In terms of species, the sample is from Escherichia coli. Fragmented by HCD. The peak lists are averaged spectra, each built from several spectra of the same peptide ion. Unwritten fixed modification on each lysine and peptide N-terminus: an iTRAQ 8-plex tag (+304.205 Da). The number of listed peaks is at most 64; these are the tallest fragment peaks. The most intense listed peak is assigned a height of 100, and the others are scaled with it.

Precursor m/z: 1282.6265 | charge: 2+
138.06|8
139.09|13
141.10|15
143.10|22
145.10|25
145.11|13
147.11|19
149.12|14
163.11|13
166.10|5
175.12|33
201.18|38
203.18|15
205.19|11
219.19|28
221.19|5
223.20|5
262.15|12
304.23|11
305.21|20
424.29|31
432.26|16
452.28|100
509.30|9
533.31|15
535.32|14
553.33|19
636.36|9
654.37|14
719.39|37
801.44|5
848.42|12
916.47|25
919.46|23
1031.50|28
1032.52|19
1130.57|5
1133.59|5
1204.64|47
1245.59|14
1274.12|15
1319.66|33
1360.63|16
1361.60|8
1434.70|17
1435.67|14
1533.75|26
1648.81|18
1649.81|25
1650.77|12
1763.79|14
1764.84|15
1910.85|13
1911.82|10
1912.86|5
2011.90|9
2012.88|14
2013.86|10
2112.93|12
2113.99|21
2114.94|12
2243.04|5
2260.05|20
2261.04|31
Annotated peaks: y1 at 175.12 | y2 at 262.15 | y4 at 432.26 | y5 at 533.31 | y6 at 719.39 | y7 at 848.42 | y8 at 919.46 | y9 at 1032.52 | y10 at 1133.59 | y11 at 1204.64 | y12 at 1319.66 | y13 at 1434.70 | y14 at 1533.75 | y15 at 1648.81 | y16 at 1763.79 | y17 at 1910.85 | y18 at 2011.90 | y19 at 2112.93 | b1 at 452.28 | b2 at 553.33 | b3 at 654.37 | b4 at 801.44 | b5 at 916.47 | b6 at 1031.50 | b7 at 1130.57 | b8 at 1245.59 | b9 at 1360.63 | b2-H2O at 535.32 | b3-H2O at 636.36 | b16-H2O at 2114.94 | a1 at 424.29 | parent-NH3++ at 1274.12 | whole tag at 305.21 | y15 isotope at 1649.81 | y17 isotope at 1911.82 | y18 isotope at 2012.88 | y18 2nd isotope at 2013.86
Candidate sequences:
#1 FTTFDDVDDATIAEWTGLSR (confidence 99%)
Chemical formula: C107[13C]7H170N27[15N]O39
Monoisotopic mass: 2563.2385 Da
From protein: Mannosyl-3-phosphoglycerate phosphatase (yedP, P76329)
Residues the ladder does not order: G17-L18